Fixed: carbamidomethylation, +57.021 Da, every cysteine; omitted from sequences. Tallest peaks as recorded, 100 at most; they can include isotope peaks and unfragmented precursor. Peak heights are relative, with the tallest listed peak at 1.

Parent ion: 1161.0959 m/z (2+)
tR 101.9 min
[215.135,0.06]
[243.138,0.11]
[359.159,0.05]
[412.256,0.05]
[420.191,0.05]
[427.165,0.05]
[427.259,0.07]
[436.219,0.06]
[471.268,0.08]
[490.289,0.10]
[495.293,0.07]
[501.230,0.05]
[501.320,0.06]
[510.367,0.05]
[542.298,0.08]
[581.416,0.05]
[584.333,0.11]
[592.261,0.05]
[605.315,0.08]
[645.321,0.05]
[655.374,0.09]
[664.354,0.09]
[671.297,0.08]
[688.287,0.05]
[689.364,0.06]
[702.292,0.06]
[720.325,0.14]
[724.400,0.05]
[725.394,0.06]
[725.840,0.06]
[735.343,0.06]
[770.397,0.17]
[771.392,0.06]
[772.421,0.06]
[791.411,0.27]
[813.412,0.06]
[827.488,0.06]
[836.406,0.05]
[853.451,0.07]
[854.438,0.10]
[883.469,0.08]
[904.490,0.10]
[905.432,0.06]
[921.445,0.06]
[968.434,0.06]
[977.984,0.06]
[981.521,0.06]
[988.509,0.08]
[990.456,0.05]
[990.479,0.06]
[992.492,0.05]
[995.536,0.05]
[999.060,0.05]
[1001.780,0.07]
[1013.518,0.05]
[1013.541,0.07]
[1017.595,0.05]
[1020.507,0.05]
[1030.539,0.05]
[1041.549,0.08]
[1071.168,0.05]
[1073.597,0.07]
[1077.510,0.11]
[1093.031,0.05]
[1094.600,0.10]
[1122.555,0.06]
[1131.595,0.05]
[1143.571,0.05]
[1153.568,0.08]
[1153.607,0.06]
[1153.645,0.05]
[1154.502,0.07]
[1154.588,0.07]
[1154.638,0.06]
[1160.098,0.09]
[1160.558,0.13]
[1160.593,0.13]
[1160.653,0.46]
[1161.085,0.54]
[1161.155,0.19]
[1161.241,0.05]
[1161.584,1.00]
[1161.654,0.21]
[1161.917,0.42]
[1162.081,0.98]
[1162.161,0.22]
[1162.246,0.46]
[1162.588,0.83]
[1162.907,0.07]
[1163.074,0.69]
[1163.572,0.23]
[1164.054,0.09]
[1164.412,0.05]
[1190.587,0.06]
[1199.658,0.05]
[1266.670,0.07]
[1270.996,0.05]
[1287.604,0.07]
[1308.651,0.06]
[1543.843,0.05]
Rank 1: no peptide assigned
Neutral mass: 2320.177 Da

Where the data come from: Taxon: Adineta vaga. The sample: material: whole animal soluble protein extract. Cleavage enzyme: trypsin. Acquisition was done on timsTOF Pro.